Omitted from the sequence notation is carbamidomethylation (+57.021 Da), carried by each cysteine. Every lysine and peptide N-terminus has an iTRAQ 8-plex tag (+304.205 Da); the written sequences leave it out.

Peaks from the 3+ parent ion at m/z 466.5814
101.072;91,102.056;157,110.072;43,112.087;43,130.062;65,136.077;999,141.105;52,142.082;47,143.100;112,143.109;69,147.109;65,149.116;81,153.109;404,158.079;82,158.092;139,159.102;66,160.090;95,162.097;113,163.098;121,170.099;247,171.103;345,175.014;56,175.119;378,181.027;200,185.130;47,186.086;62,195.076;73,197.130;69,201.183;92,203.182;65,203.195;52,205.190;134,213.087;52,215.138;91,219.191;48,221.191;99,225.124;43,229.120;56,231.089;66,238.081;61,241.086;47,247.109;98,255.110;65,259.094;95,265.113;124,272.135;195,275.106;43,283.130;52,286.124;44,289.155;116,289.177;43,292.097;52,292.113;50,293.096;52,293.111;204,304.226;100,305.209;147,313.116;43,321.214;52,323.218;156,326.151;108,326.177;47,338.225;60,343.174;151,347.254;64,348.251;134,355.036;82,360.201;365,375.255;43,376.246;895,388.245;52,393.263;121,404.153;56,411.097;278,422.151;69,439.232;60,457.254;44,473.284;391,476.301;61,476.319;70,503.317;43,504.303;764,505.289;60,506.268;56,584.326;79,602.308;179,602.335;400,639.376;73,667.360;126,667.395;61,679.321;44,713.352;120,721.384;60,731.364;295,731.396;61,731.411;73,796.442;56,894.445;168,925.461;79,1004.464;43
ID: AQYEEIANR (prob. 99%)
Elemental formula: C53[13C]7H96N17[15N]O20; Precursor mass error: -2.1 ppm; Explained intensity: 49%; Cleavages seen: 7 of 8; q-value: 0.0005; Precursor neutral mass: 1396.722 Da; Order taken from the database: A7-N8
Annotated peaks: 101.072: immonium Q | 102.056: immonium E | 112.087: immonium R-NH3 | 136.077: immonium Y | 158.092: y1-NH3 | 175.119: y1 | 185.130: internal-IA | 186.086: internal-AN | 259.094: internal-EE | 272.135: y2-NH3 | 343.174: y3-NH3 | 348.251: a1 | 360.201: y3 | 376.246: b1 | 473.284: y4 | 476.319: a2 | 504.303: b2 | 584.326: y5-H2O | 602.335: y5 | 639.376: a3 | 667.360: b3 | 713.352: y6-H2O | 731.364: y6 | 894.445: y7 | 925.461: b5 | 1004.464: y8-H2O

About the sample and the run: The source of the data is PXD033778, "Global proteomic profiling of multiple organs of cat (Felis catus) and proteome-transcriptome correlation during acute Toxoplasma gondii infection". Organism: Felis catus. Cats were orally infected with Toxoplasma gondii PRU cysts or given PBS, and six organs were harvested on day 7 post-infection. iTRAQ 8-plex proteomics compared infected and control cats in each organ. The sample: time: 7 days post-infection. Cleavage enzyme: trypsin. The mass spectrometer was TripleTOF 5600.